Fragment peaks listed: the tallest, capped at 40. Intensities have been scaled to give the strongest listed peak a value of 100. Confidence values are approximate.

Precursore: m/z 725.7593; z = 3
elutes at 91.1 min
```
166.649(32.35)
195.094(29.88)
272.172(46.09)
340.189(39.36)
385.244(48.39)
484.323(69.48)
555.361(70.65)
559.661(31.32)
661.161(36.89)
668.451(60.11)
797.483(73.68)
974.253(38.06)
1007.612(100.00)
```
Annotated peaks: y2 = 272.172 | LEP internal = 340.189 | y4 = 484.323 | y5 = 555.361 | y6 = 668.451 | y7 = 797.483 | y9 = 1007.612
Proposed peptide: LATELGLIDLEPLEIAVIPR 90%
Elemental formula: C100H171N23O30
Theoretical neutral mass: 2174.2562 Da
Bond coverage: 6 of 19
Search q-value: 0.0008
From protein: Homogentisate 1,2-dioxygenase (hmgA, A0A0X8P2B5)
Protein positions: 160-179
Protein's organism: Alcaligenes xylosoxydans

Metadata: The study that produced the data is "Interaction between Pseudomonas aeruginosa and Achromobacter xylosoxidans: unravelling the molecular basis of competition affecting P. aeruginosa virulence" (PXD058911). Species in the dataset: Pseudomonas aeruginosa and Achromobacter xylosoxidans. The peptides come from proteins digested with trypsin. The mass spectrometer used for acquisition was Q Exactive HF.